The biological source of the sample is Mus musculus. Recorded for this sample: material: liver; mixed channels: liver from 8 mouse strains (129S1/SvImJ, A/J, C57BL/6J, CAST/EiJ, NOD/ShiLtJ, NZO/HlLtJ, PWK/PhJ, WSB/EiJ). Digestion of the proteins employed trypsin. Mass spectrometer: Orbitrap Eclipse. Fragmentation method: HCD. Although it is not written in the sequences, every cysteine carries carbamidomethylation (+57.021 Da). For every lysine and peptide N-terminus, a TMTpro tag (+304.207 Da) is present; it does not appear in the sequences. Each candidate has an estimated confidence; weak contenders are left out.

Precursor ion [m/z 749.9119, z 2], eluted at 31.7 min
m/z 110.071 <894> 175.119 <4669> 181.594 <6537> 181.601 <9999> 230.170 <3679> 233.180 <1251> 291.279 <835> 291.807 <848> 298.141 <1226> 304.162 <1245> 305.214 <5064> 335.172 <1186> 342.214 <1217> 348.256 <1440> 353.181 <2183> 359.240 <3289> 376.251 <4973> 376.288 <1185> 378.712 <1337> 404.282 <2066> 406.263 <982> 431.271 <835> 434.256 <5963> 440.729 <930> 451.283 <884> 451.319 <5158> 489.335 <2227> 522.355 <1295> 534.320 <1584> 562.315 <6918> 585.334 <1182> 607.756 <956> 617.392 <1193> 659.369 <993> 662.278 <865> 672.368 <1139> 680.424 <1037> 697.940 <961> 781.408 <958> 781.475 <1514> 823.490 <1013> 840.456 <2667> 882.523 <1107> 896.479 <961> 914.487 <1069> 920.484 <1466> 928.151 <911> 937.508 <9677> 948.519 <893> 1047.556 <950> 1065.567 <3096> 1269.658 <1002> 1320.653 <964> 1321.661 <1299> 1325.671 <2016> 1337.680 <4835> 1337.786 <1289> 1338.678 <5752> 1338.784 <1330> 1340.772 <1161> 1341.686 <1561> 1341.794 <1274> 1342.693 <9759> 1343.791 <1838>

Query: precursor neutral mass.
Subtract 1.00728 from the m/z and multiply the result by 2: 1497.809 Da.

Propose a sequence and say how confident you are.
EQPPASPEALR
Confidence: 99%

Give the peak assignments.
| m/z | ion |
|---|---|
| 175.119 | y1 |
| 298.141 | int. PEA |
| 305.214 | tag ion |
| 342.214 | y3-NH3 |
| 353.181 | int. PPAS |
| 359.240 | y3 |
| 406.263 | a1 |
| 434.256 | b1 |
| 534.320 | a2 |
| 562.315 | b2 |
| 585.334 | y5 |
| 659.369 | b3 |
| 672.368 | y6 |
| 840.456 | y8 |
| 896.479 | b6-H2O |
| 914.487 | b6 |
| 920.484 | y9-NH3 |
| 937.508 | y9 |
| 1047.556 | y10-H2O |
| 1065.567 | y10 |

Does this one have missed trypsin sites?
No missed sites.